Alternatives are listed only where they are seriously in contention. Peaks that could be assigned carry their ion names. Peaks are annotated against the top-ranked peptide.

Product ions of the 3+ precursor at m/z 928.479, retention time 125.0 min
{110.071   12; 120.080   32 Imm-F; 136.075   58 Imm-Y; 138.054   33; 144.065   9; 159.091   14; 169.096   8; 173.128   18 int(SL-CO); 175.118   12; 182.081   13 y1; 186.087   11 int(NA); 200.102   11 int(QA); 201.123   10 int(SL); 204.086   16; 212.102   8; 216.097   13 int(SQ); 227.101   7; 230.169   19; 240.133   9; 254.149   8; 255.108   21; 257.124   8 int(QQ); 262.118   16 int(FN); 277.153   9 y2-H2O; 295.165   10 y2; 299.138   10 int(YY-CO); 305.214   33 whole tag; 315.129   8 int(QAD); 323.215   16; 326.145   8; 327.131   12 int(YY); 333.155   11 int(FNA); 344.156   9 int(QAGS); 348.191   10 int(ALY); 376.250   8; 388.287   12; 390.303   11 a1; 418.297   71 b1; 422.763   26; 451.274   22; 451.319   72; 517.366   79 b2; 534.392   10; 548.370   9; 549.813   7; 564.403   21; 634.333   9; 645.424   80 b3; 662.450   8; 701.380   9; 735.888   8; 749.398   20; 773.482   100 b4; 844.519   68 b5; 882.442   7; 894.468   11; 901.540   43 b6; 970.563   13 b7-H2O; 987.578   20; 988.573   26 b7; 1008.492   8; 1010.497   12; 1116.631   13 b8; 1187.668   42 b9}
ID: [TMTpro]-LVQQAGSQADASVALYYFNASLY
ID confidence: 0.99
Mods: a TMTpro tag on the N-terminus
Cleavages seen: 11 of 22
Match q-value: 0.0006
Termini: one end was not made by the enzyme

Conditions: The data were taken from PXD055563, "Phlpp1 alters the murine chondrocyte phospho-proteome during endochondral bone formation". The sample was prepared from Mus musculus. Conditions of this sample: material: chondrocytes; extract: total protein (unenriched); fraction: 11. For digestion, trypsin was used. The mass spectrometer was Orbitrap Fusion Lumos.